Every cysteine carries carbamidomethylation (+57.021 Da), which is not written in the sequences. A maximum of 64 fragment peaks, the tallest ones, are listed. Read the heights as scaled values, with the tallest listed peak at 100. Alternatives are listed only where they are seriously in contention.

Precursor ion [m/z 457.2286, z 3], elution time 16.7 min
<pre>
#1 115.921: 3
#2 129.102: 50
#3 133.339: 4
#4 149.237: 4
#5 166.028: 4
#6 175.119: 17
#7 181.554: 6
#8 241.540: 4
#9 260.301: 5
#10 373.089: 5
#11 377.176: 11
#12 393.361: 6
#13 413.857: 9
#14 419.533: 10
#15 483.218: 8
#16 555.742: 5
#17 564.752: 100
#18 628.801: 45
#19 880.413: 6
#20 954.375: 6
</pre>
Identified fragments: y1 175.119, y3 377.176, y10(3+) 419.533, y8(2+) 483.218, y9-18(2+) 555.742, y9(2+) 564.752, y10(2+) 628.801
Ranking: {"IKYSRETDSDR": "confident"}
Molecular formula: C56H92N18O22
Monoisotopic mass: 1368.6634 Da
Error: +0.4 ppm
Explained intensity: 64%
Backbone bonds with an ion: 5 of 10
From protein: RNA-binding protein 6 (RBM6, P78332)

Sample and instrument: Derived from Homo sapiens. Experimental condition: strain: HAP1; material: cells; genotype: ADO knockout, transfected with JUNB-FLAG plasmid; health: chronic myelogenous leukemia derived cell line; treatment: non-targeting control siRNA; dose: 25 nM siRNA; medium: IMDM; extract: JUNB-FLAG immunoprecipitation (Flag-Trap), Arg-C digest. Instrument and fragmentation method: Orbitrap Eclipse, HCD.